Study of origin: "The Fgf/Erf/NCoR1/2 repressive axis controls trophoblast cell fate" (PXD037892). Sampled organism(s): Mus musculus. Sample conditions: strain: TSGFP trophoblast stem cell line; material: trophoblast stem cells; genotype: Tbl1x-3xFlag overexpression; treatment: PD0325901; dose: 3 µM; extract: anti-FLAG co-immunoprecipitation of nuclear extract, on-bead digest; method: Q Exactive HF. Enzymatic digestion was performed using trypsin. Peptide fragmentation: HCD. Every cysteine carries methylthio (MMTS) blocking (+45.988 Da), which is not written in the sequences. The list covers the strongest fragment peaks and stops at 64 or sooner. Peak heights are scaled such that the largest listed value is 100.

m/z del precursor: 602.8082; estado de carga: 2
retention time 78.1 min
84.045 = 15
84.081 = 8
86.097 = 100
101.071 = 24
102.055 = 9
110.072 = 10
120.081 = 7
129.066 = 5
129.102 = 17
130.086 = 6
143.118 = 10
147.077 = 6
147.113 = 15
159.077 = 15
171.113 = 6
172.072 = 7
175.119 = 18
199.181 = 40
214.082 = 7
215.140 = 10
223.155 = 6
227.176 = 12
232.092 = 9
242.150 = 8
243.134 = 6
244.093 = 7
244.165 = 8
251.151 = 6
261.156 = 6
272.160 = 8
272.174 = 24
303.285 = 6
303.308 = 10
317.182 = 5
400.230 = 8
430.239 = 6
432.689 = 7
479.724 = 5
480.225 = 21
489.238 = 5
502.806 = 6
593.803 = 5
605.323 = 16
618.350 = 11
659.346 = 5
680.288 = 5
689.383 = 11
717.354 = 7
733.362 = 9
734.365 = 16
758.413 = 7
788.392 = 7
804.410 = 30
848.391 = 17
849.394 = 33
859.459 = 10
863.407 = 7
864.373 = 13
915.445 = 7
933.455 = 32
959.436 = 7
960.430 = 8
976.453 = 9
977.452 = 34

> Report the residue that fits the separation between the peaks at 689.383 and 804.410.
The interval measures 115.027 and matches aspartate (D), residue mass 115.027.

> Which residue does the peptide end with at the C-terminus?
The residue is lysine (K).

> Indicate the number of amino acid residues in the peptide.
It contains 11 residues.

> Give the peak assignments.
y1 +K (147.113); y5 (618.350); y6 +A (689.383); y7 +D (804.410); y8 +E (933.455); b2 +TG (159.077); b3 +L (272.160); y1-H2O (129.102); y1-NH3 (130.086); y8-H2O (915.445); a3 (244.165); p-H2O++ (593.803); immonium E-H2O (84.045); immonium K-NH3 (84.081); immonium L/I (86.097); immonium Q (101.071); immonium E (102.055)

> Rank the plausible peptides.
  TGLEDATEQIK, 99%
Likely co-fragmented peptide: ILQDEGFQPR [z=2] - y1 (175.119); b2 (227.176); y2 (272.174); y3 (400.230); y6 (733.362); y7 (848.391); y8 (976.453)